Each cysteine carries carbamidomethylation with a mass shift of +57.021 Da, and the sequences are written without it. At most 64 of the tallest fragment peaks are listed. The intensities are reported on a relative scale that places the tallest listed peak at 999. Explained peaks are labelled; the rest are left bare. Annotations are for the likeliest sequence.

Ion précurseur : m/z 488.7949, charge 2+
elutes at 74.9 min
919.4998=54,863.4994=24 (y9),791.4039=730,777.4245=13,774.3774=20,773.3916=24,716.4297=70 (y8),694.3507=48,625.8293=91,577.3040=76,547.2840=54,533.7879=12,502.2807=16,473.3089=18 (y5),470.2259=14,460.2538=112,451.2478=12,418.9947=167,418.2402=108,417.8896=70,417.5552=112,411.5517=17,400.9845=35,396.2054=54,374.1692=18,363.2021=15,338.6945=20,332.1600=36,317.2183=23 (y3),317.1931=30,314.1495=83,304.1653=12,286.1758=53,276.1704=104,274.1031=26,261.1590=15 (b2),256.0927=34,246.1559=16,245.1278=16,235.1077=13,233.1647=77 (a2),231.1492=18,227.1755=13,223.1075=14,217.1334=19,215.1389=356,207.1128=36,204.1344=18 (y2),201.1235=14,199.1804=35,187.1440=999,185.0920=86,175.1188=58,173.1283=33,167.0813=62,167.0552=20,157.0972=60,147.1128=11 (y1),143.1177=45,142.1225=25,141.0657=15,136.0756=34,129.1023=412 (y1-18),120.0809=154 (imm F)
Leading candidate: LFGSVGVLGK
Estimated confidence: favoured
Competing matches: none
Neutral mass: 975.575 Da

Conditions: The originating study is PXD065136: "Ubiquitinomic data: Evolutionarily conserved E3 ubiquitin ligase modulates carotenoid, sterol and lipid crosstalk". Organism of origin: Phaffia rhodozyma. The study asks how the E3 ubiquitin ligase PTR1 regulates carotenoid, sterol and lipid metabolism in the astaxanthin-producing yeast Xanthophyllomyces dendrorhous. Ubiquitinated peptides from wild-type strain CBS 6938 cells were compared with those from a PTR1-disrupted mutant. Sample conditions: strain: CBS 6938; genotype: wild type; material: cells; time: 12 h culture; extract: K-ε-GG ubiquitin remnant peptide enrichment. Proteins were subjected to digestion with trypsin. The fragmentation method was HCD, and the measurements were made on Q Exactive HF-X.